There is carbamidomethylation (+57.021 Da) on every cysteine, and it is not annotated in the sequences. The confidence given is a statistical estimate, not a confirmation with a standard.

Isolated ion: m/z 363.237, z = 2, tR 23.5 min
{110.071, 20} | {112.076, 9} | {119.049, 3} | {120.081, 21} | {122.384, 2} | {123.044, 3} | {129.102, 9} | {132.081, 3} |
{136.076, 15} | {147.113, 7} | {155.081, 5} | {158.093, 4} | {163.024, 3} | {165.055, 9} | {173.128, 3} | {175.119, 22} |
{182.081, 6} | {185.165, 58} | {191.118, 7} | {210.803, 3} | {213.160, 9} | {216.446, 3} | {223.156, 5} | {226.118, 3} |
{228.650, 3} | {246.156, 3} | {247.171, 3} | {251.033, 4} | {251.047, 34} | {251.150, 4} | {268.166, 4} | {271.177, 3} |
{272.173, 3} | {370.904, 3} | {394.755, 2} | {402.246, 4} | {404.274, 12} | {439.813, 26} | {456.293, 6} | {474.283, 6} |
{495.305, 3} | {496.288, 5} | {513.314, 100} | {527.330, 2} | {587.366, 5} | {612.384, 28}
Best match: IVGPLAR, moderate; IVGPIAR, very weak
I/L variants: identical fragment masses.
Measured neutral mass: 724.459 Da
Annotated peaks (best match): 155.08 internal GP; 158.09 y1-NH3; 175.12 y1; 185.17 a2; 213.16 b2; 228.65 y4++; 246.16 y2; 268.17 internal GPL; 456.29 y4; 496.29 y5-NH3; 513.31 y5; 612.38 y6

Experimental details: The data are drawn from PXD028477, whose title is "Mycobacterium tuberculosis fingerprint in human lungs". Species in the dataset: Homo sapiens and Mycobacterium tuberculosis H37Rv. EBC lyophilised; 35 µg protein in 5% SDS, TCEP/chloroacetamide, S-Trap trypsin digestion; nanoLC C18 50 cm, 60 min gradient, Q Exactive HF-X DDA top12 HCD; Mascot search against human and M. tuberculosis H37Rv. Experimental condition: material: exhaled breath condensate; extract: total protein, trypsin digest. Protease: trypsin. The mass spectrometer used for acquisition was Q Exactive HF-X.